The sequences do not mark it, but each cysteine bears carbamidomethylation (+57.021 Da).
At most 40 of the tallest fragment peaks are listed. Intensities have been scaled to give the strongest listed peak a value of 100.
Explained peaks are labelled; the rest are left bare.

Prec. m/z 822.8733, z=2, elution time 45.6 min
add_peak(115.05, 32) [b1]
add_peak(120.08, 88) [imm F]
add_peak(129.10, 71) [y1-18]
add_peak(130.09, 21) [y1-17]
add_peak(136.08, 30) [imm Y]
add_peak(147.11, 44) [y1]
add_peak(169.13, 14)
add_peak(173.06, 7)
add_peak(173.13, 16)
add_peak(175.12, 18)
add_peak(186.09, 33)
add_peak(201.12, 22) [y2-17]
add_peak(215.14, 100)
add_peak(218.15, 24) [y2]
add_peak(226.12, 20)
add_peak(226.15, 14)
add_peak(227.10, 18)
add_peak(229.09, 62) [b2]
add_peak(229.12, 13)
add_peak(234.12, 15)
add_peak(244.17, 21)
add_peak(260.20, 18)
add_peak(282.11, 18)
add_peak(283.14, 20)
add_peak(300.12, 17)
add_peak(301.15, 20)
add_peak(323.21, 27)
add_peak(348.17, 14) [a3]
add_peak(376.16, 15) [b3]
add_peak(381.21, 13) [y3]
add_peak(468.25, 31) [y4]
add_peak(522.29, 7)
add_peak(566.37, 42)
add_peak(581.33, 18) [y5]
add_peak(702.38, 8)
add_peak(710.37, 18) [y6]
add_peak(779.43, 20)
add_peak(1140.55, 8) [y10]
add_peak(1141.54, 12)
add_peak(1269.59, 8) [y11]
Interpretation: (+43.01)-ANFESDEVELSYAK [near certain]
Modified residues: carbamylation on the N-terminus | Formula: C71H105N17O28 | Theoretical neutral mass: 1643.7315 Da | Precursor mass error: +0.3 ppm | Explained intensity: 51% | From protein: Heterogeneous nuclear ribonucleoprotein U (HNRNPU, Q00839) | Protein's organism: Homo sapiens | Residues the ladder does not order: S5-V8

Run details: The material is from Homo sapiens. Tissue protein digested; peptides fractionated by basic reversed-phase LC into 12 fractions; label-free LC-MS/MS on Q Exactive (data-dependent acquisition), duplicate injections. Sample details: material: lung tissue; clinical group: lung squamous cell carcinoma tumor; method: label-free LC-MS/MS, Q Exactive, basic reversed-phase fractionation; fraction: bRPLC fraction 01. The data were collected using HCD fragmentation.